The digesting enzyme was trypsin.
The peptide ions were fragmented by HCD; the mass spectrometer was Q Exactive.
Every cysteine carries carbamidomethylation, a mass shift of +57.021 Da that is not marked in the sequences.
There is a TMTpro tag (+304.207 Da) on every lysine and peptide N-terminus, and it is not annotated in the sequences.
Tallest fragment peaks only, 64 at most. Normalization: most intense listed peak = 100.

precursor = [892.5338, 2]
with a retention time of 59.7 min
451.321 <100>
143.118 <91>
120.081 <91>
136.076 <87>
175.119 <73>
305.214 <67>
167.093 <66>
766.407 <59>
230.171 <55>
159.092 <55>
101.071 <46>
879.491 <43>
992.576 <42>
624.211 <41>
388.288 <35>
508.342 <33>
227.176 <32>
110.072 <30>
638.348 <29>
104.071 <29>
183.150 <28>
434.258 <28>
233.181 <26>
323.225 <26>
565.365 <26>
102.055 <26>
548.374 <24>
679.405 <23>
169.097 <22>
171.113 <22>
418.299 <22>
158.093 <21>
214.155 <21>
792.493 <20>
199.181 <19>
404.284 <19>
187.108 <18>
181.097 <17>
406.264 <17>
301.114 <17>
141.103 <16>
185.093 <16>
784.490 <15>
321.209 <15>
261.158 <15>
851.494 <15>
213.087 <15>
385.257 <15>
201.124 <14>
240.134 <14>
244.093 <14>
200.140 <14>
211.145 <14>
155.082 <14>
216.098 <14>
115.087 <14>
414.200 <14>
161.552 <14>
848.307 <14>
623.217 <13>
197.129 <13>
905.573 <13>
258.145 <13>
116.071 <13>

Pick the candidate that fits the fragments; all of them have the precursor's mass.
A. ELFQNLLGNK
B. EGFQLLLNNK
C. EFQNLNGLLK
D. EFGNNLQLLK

Answer: B

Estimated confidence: very high, 99%
Interpreted peaks:
Imm-Q: 101.071
Imm-E: 102.055
Imm-F: 120.081
whole tag: 305.214
a1: 406.264
b1: 434.258
y1: 451.321
y2: 565.365
b3: 638.348
y3: 679.405
b4: 766.407
y4: 792.493
a5: 851.494
b5: 879.491
y5: 905.573
b6: 992.576